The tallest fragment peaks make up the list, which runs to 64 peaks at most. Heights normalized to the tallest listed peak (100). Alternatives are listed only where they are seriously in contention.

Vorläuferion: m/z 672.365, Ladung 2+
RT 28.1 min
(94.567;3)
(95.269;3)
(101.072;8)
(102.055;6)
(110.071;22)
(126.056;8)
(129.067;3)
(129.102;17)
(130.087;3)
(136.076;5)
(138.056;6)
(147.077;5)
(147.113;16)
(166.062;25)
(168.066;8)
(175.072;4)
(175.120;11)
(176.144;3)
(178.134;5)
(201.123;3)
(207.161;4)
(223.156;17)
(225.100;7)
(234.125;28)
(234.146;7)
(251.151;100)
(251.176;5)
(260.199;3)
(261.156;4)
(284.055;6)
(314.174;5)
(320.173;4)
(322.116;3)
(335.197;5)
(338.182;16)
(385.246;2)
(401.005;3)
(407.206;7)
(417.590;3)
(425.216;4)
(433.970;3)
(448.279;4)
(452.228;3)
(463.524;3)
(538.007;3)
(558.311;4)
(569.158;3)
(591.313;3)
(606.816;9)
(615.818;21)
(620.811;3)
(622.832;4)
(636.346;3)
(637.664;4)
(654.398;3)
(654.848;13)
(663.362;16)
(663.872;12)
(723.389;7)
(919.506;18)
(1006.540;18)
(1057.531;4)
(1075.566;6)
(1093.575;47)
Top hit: LHSSPVSSTLTSK 0.99
PTMs: none
Calculated monoisotopic mass: 1342.7092 Da
Bonds covered: 10 of 12
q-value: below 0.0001
From protein: Protein bassoon (Bsn, O88737)
Residues: 1367-1379
Residues the ladder does not order: P5-V6, S8-T9
Peak labels:
y1: 147.11
y2: 234.15
y3: 335.20
y4: 448.28
y6: 636.35
y7: 723.39
y9: 919.51
y10: 1006.54
y11: 1093.58
y12²⁺: 615.82
b2: 251.15
b3: 338.18
b4: 425.22
y1-H2O: 129.10
y1-NH3: 130.09
y11-H2O: 1075.57
y12-H2O²⁺: 606.82
b3-H2O: 320.17
b4-H2O: 407.21
a2: 223.16
precursor-H2O²⁺: 663.36
int(SS-CO): 147.08
int(SS): 175.07
int(HS): 225.10
immonium H: 110.07

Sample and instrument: Sample source (organism): Mus musculus. Sample conditions: material: brain tryptic digest; dose: 100 ng peptide injected. The proteins had been digested by trypsin. Measured on Q Exactive (HCD).